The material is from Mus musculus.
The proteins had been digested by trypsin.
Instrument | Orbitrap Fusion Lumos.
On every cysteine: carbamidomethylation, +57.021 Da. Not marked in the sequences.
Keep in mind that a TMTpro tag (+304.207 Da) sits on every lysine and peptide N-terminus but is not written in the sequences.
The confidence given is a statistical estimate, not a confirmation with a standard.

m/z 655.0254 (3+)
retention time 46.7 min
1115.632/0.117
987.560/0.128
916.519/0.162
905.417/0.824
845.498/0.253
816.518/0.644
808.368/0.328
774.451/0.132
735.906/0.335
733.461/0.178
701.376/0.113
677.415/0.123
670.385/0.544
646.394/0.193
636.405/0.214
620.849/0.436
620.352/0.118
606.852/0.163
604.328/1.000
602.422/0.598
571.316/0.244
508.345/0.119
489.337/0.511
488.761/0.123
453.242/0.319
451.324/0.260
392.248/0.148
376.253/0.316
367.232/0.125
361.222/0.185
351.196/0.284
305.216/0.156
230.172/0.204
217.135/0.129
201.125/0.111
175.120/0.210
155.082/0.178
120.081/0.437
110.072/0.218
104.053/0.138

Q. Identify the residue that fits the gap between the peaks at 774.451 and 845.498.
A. Gap of 71.047 observed, consistent with residue mass 71.037 for alanine (A).

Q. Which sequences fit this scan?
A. SPDPFGAAAAQSLSLAR
ID confidence: 0.99

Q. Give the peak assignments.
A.
120.081,immonium F
175.120,y1
305.216,cleaved tag
392.248,b1
604.328,b3
646.394,y6
701.376,b4
774.451,y7
845.498,y8
916.519,y9
987.560,y10
1115.632,y12